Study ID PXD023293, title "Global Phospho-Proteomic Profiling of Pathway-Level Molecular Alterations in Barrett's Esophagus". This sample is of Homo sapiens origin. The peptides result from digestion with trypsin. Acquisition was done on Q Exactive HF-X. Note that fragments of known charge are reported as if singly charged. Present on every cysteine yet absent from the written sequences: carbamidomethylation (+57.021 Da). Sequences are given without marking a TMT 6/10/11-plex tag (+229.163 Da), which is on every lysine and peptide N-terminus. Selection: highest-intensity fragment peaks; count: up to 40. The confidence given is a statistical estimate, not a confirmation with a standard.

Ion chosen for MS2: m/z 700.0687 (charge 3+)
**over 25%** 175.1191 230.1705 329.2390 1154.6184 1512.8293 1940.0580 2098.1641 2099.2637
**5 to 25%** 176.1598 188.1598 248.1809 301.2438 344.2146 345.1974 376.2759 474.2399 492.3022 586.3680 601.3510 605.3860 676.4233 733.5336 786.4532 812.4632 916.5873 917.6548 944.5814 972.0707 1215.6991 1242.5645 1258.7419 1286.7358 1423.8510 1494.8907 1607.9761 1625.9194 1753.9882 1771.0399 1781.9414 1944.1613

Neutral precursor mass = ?
The neutral mass is 2097.184 Da, from (m/z − 1.00728) × 3.

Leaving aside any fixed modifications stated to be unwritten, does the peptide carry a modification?
No, there is none to report.

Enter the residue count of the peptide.
A total of 15 residues.

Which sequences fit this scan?
DEIKPSSAPELQAVR
Match probability: 99%

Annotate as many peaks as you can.
mz,ion
175.12,y1
230.17,cleaved tag
345.20,b1
474.24,b2
586.37,y5
812.46,y7
916.59,a4
944.58,b4
1154.62,y11
1215.70,b7
1258.74,a8
1286.74,b8
1512.83,b10
1625.92,b11
1753.99,b12

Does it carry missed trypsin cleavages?
No missed cleavages.

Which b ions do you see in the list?
b1, b2, b4, b7, b8, b10, b11 and b12.

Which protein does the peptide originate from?
Coatomer subunit epsilon (COPE, O14579), residues 71 to 85.

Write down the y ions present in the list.
y1, y5, y7 and y11.